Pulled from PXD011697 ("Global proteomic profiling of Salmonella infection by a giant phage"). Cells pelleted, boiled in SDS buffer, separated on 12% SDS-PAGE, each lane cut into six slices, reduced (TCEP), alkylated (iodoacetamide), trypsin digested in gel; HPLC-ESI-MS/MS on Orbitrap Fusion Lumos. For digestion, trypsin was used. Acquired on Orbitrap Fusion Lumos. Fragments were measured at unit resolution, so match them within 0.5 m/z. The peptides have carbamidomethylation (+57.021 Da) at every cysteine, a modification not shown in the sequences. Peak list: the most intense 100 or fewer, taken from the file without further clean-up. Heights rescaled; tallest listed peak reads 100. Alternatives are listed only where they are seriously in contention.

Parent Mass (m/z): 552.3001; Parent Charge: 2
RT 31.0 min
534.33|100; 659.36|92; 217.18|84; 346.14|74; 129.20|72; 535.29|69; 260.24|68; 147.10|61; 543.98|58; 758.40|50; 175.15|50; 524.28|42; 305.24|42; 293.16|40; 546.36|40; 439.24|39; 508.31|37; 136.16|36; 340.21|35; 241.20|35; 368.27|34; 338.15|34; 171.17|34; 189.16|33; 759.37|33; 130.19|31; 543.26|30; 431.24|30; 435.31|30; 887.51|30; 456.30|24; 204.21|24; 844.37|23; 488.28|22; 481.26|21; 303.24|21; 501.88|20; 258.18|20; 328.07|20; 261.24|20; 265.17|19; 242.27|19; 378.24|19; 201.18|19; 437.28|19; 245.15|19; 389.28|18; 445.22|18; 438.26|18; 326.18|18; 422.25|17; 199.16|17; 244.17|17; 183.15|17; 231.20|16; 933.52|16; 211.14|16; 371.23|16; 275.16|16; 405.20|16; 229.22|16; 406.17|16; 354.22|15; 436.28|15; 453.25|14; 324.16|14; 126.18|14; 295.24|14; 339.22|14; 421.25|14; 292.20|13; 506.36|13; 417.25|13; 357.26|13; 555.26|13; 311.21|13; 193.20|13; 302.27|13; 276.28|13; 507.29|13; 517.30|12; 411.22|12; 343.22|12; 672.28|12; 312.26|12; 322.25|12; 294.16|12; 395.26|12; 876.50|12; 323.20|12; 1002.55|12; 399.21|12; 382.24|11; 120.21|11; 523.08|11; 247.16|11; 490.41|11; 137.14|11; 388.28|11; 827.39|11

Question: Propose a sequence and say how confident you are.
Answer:
1. TDEVIDKVGK | 99%

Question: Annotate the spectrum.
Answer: y1 +K 147.10 | y2 +G 204.21 | y3 +V 303.24 | y4 +K 431.24 | y5 +D 546.36 | y6 +I 659.36 | y7 +V 758.40 | y8 +E 887.51 | y9 +D 1002.55 | y9^2+ 501.88 | b2 +TD 217.18 | b3 +E 346.14 | b4 +V 445.22 | y1-18 129.20 | b2-18 199.16 | b3-18 328.07 | a2 189.16 | parent-18^2+ 543.26

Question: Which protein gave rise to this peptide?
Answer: Uncharacterized protein (SPN3US_0213, G5DEV6), residues 92 to 101.

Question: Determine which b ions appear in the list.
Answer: b2, b3 and b4.